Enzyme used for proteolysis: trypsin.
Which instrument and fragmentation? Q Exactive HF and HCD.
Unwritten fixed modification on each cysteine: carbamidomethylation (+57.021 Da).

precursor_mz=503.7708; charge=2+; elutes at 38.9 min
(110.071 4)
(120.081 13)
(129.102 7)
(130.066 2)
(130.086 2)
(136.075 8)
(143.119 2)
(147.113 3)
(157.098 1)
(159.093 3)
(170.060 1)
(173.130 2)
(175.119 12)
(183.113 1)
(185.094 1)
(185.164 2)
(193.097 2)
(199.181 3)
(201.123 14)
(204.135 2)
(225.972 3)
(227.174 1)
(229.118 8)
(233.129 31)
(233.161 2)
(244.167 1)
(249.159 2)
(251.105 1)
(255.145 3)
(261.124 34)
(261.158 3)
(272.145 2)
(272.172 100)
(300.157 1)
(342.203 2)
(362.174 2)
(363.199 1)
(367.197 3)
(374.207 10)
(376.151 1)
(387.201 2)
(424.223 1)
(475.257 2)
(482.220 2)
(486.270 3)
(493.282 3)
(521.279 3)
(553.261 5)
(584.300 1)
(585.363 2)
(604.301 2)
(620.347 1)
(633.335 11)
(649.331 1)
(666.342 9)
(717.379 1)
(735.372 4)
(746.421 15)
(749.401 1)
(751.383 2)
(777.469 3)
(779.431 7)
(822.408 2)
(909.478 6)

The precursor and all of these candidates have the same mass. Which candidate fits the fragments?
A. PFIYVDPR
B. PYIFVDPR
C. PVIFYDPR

Result: B, PYIFVDPR.

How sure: 99%
Peak identities:
m/z 272.17: y2
m/z 261.12: b2
m/z 233.13: a2
m/z 746.42: y6
m/z 120.08: imm(F)
m/z 175.12: y1
m/z 633.34: y5
m/z 374.21: b3
m/z 136.08: imm(Y)
m/z 909.48: y7
m/z 735.37: b6
m/z 521.28: b4
m/z 255.15: y2-NH3
m/z 261.16: internal IF
m/z 486.27: y4
m/z 493.28: a4
m/z 362.17: internal FVD
m/z 475.26: internal IFVD
m/z 387.20: y3
m/z 620.35: b5
m/z 424.22: internal YIF